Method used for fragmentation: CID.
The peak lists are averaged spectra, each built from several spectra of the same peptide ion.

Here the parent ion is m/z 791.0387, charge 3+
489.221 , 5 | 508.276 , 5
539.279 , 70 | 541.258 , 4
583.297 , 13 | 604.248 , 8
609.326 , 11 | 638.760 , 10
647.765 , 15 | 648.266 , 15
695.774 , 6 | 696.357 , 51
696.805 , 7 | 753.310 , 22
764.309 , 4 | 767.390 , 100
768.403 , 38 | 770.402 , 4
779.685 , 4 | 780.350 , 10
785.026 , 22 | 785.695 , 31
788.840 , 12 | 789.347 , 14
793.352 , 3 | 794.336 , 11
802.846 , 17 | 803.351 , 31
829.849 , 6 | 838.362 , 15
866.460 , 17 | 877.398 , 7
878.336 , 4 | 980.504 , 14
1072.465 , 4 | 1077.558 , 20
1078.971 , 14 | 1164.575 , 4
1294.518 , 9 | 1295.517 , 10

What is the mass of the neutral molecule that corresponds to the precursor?
The calculation (m/z − 1.00728) × 3 returns 2370.094 Da.

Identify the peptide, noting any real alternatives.
ITC[Carbamidomethyl]C[Carbamidomethyl]KVNTDDSPNVASTYGIR
Match confidence: almost certain, 99%
Alternatives: n/a

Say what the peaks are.
508.276 -> y4, 609.326 -> y5 +T, 696.357 -> y6 +S, 767.390 -> y7 +A, 866.460 -> y8 +V, 980.504 -> y9 +N, 1077.558 -> y10 +P, 539.279 -> y10^2, 1164.575 -> y11 +S, 1078.971 -> y19^2, 489.221 -> b8^2, 604.248 -> b10^2 +DD, 1294.518 -> b11 +S, 647.765 -> b11^2, 753.310 -> b13^2 +PN, 802.846 -> b14^2 +V, 838.362 -> b15^2 +A, 638.760 -> b11-H2O^2, 794.336 -> b14-NH3^2, 829.849 -> b15-NH3^2, 785.026 -> precursor-H2O^3, 648.266 -> b11^2 iso1, 768.403 -> y7 iso1, 803.351 -> b14^2 iso1, 1295.517 -> b11 iso1